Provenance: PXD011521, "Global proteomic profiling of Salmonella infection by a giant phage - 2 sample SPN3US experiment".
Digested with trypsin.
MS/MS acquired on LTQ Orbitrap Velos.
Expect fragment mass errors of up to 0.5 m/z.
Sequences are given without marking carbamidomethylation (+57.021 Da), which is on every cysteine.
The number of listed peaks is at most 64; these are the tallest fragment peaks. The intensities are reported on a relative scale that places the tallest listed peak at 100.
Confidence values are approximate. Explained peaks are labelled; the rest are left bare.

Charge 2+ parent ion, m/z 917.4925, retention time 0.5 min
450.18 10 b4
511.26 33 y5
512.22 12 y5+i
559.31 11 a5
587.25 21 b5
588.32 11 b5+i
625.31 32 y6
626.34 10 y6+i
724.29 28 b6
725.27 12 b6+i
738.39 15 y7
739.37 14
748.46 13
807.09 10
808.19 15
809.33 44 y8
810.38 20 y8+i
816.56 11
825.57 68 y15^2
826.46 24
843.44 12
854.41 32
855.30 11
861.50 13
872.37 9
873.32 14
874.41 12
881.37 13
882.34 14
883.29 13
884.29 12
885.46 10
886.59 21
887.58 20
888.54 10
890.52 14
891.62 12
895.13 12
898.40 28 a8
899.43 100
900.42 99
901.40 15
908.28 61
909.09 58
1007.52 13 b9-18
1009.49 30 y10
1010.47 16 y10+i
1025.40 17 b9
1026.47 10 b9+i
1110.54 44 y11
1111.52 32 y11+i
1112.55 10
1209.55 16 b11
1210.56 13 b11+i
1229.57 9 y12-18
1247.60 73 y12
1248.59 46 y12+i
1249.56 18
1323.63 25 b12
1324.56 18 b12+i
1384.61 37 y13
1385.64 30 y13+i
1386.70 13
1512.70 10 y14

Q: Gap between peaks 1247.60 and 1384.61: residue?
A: The gap equals 137.01 and corresponds to histidine (H), which has a residue mass of 137.06.

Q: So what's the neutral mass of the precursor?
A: 1832.970 Da, the result of (m/z minus 1.00728) times 2.

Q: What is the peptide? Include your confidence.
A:
  IAHQHHTTVALNPAPAR, probability 0.99

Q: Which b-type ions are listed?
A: b4, b5, b6, b9, b11 and b12.